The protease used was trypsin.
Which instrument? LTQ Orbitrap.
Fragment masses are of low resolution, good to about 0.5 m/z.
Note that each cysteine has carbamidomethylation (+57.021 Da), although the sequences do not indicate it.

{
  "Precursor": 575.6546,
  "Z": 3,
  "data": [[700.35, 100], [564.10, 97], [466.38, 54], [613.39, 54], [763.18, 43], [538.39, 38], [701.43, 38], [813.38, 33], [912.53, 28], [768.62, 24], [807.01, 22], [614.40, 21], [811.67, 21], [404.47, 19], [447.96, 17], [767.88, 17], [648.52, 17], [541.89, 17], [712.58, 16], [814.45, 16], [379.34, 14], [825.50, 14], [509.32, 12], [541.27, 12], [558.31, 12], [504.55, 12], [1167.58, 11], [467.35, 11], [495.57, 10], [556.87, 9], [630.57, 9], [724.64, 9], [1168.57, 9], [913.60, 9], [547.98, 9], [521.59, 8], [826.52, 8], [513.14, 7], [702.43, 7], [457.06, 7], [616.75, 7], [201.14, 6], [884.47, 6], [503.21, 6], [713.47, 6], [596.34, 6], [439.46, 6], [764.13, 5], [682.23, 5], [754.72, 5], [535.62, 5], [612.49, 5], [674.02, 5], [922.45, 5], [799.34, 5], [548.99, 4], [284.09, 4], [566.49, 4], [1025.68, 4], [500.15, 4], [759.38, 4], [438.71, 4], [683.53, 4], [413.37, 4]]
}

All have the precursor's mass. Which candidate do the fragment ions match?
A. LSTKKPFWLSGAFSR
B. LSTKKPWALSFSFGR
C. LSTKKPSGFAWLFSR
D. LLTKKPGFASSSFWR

(B)

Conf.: very strong, 99%
Matched peaks:
y3 379.34
y4 466.38
y5 613.39
y6 700.35
y7 813.38
y8 884.47
y10 1167.58
y11^2 648.52
y12^2 712.58
y13^2 763.18
y13^3 509.32
y14^3 538.39
b2 201.14
b5 558.31
b8 912.53
b8^2 457.06
b9 1025.68
b10^2 556.87
b11^2 630.57
b12^2 674.02
y5-NH3 596.34
b3-H2O 284.09
b5-NH3 541.27
b8-H2O^2 447.96
b9-H2O^2 504.55
b10-H2O^2 547.98
y4 13C 467.35
y5 13C 614.40
y6 13C 701.43
y7 13C 814.45
b8 13C 913.60
y10 13C 1168.57